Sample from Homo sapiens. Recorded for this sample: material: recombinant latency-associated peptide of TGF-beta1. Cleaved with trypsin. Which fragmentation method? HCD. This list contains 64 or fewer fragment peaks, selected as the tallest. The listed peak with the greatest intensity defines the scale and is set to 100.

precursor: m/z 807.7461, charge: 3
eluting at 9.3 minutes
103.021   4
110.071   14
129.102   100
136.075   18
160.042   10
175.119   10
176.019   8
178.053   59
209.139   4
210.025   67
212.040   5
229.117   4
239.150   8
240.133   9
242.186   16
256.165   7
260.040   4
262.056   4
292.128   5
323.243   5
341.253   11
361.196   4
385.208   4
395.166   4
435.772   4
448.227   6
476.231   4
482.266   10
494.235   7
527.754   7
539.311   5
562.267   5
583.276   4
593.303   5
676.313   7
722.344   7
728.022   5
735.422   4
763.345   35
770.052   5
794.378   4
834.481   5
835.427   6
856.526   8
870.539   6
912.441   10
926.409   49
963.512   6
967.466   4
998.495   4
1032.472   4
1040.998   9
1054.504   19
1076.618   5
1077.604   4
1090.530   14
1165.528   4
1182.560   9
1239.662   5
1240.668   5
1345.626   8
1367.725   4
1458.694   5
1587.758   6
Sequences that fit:
1. LKVEQHVELYQKYSNNSWR - 99%
Modifications: none
Calculated mass: 2420.2237 Da
Bond coverage: 16 of 18
Protein: Transforming growth factor beta-1 proprotein (TGFB1, P01137)
Position in protein: 162-180
Protein's organism: Homo sapiens
Measured neutral mass: 2420.216 Da
What each peak is:
926.409: y7
763.345: y6
1054.504: y8
136.075: immonium Y
242.186: b2
1090.530: y17(2+)
110.071: immonium H
341.253: b3
912.441: y14(2+)
482.266: b8(2+)
175.119: y1
1182.560: y9
1040.998: y16(2+)
1345.626: y10
676.313: y5
494.235: internal VEQH
527.754: y8(2+)
1587.758: y12
963.512: b8
448.227: y3
323.243: b3-18
292.128: internal YQ
1076.618: b9
1240.668: b10+i
1458.694: y11
1239.662: b10
770.052: y18(3+)
562.267: y4
834.481: b7
583.276: y9-17(2+)
1367.725: b11
1165.528: y9-17
229.117: internal VE
1032.472: y16-17(2+)
395.166: internal EQH
967.466: y15-18(2+)
361.196: y2
794.378: y12(2+)